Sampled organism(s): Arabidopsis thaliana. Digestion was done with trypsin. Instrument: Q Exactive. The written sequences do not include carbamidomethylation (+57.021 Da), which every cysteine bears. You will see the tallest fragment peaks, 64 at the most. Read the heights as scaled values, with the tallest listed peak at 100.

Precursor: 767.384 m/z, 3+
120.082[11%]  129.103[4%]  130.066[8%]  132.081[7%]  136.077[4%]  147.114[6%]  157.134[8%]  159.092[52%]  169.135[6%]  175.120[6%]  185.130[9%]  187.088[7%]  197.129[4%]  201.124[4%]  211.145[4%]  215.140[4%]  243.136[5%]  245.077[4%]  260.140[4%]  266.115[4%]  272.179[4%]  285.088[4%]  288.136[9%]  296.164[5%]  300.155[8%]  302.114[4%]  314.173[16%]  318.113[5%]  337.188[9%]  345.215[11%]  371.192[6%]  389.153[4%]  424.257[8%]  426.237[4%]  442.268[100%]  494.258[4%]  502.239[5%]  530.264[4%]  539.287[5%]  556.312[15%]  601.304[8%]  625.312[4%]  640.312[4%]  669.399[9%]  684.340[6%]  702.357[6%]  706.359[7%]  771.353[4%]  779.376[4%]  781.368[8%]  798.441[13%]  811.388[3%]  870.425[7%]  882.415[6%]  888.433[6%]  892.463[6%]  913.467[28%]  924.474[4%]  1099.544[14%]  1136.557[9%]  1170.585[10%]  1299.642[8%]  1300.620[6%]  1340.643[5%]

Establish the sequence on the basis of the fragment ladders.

In neutral form, the 3+ precursor at m/z 767.384 has a mass of 2299.130 Da.

y ladder as read from the C-terminus, with water plus a proton (19.018) as the base:
y1 147.114: +128.096 = K
y3 345.215: +198.101 = maybe P + T; order not shown
y4 442.268: +97.053 = P
y5 556.312: +114.044 = N
y6 669.399: +113.087 = L/I
y7 798.441: +129.042 = E
y8 913.467: +115.026 = D
y9 1099.544: +186.077 = W
y10 1170.585: +71.041 = A
y11 1299.642: +129.057 = E
Taking the last y ion from MH+ leaves 1000.50 = a gap that this step does not resolve

b ions: N-terminus first, starting mass one proton (1.007):
b2 185.130: +184.123 = maybe A + L/I; order not shown
b3 300.155: +115.025 = D
b4 371.192: +71.037 = A
b5 502.239: +131.047 = M
b6 601.304: +99.065 = V
b7 702.357: +101.053 = T
b8 888.433: +186.076 = W

The complement of y 1299.642 lies 113.07 from b 888.433: L/I

Putting the steps together: <184.123>DAMVTWLEAWDELNP<198.101>K. This is not a full sequence. Mass does not tell L from I, so L stands for either.

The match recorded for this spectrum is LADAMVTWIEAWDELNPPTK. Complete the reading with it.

184.123 Da is LA, whose residues add up to 184.121.
198.101 Da is PT, whose residues add up to 198.100.
The whole peptide comes to 2299.119 Da, against 2299.130 measured.

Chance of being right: 0.99
Assigned peaks: 129.103 y1-H2O+, 147.114 y1+, 157.134 a2+, 159.092 immonium W, 185.130 b2+, 201.124 internal VT, 215.140 internal IE-CO, 243.136 internal IE, 245.077 internal DE, 260.140 internal TW-CO, 288.136 internal TW, 296.164 internal PPT, 300.155 b3+, 302.114 internal WD, 314.173 internal IEA, 318.113 internal DAM, 345.215 y3+, 371.192 b4+, 389.153 internal ADAM, 424.257 y4-H2O+, 442.268 y4+, 502.239 b5+, 530.264 internal TWIE, 539.287 y5-NH3+, 556.312 y5+, 601.304 b6+, 669.399 y6+, 684.340 b7-H2O+, 702.357 b7+, 798.441 y7+, 870.425 b8-H2O+, 888.433 b8+, 913.467 y8+, 1099.544 y9+, 1170.585 y10+, 1299.642 y11+